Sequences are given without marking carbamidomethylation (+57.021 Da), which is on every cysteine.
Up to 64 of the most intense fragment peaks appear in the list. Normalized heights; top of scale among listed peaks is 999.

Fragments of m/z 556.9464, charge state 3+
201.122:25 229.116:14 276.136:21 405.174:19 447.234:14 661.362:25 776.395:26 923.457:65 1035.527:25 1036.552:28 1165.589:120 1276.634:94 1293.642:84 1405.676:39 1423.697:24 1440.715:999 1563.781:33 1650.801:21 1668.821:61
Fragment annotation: 447.234: y3 | 661.362: y4 | 776.395: y5 | 923.457: y6 | 1036.552: y7 | 1165.589: y8 | 1293.642: y9 | 1440.715: y10 | 229.116: b2 | 1276.634: y9-NH3 | 1423.697: y10-NH3 | 201.122: a2 | 1668.821: precursor | 276.136: FQ internal | 405.174: FQE internal
Best candidate: DIFQEIFDK(+86.04)HYK
Match confidence: fairly confident
Other contenders: none close
Formula: C79H113N17O23
Calculated mass: 1667.8195 Da
Error: -1.3 ppm
Matched intensity: 93%
Backbone bonds with an ion: 8 of 11
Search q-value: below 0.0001
Protein: Isocitrate dehydrogenase [NADP], mitochondrial (Idh2, P54071)
Protein positions: 264-275
Organism: Mus musculus
Neutral mass: 1667.817 Da
Stretches of unproven order: D1-I2, H10-K12

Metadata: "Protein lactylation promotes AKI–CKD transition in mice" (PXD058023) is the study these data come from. Species: Mus musculus. The sample: material: kidney. The proteins were cleaved with trypsin. What were the spectra measured on? timsTOF Pro. Fragments with a clear isotope pattern were recalculated as singly charged ions.